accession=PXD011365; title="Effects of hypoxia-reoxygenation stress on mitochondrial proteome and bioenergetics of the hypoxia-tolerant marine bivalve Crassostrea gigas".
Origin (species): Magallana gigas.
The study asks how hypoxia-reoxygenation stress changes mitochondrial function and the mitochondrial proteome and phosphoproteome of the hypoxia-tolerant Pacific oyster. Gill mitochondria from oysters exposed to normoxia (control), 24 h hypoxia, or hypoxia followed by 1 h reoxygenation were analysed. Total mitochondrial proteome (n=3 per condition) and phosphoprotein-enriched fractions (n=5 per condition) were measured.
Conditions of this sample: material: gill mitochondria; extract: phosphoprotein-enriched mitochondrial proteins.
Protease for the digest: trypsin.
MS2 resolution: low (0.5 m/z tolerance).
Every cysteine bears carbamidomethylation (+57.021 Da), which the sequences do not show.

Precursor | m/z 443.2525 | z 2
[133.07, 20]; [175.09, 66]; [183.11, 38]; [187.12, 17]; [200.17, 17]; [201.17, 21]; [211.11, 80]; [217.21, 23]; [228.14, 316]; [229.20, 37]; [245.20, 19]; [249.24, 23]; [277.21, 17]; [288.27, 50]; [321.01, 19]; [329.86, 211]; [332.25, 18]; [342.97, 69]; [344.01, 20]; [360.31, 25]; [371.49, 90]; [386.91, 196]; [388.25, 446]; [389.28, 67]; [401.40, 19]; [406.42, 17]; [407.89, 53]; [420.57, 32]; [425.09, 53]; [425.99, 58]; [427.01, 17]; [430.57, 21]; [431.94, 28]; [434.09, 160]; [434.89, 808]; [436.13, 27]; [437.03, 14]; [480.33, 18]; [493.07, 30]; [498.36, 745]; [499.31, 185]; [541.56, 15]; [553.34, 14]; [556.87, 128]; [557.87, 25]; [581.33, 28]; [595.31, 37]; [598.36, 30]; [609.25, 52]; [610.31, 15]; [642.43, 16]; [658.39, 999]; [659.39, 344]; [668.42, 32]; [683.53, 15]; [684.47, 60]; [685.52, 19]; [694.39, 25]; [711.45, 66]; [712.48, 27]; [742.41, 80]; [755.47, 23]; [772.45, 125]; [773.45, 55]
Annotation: 175.09: y1 +R; 288.27: y2 +L; 498.36: y4 +PI; 658.39: y5 +C; 329.86: y5++; 772.45: y6 +N; 386.91: y6++; 228.14: b2 +IN; 388.25: b3 +C; 598.36: b5 +PI; 711.45: b6 +L; 755.47: y6-NH3; 211.11: b2-NH3; 581.33: b5-NH3; 694.39: b6-NH3; 360.31: a3; 434.09: precursor-H2O++; 389.28: b3 13C; 499.31: y4 13C; 659.39: y5 13C; 712.48: b6 13C; 773.45: y6 13C
Best candidate: INCPILR, firm, 99%
Modified residues: only the fixed ones | Calculated mass: 884.4902 Da | Precursor mass error: +0.3 ppm | Matched intensity: 66% | Cleavages seen: 5 of 6